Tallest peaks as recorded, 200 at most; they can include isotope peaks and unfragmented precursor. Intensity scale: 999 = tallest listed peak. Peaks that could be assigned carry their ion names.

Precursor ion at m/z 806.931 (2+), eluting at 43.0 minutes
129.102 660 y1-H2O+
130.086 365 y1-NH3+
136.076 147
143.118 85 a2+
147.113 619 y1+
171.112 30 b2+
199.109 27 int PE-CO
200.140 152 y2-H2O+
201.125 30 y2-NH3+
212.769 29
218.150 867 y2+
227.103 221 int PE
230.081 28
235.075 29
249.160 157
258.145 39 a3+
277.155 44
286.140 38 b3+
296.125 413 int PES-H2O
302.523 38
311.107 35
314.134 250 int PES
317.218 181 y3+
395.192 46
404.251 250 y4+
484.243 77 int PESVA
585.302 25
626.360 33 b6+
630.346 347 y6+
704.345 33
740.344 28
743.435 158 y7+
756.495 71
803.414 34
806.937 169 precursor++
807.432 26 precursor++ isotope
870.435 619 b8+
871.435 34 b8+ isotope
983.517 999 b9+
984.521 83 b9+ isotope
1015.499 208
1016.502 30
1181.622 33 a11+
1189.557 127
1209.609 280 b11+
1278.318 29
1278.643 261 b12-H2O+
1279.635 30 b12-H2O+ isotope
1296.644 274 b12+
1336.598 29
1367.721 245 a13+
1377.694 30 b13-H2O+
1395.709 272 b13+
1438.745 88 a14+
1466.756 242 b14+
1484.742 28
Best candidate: VADALREDIPESVAK
Match probability: 0.99
Formula: C69H117N19O25; Monoisotopic mass: 1611.8468 Da; Bonds covered: 9 of 14

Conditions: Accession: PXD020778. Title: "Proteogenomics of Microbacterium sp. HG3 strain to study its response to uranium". Taxonomy: Microbacterium sp. Digest: trypsin. Spectrometer: Q Exactive HF.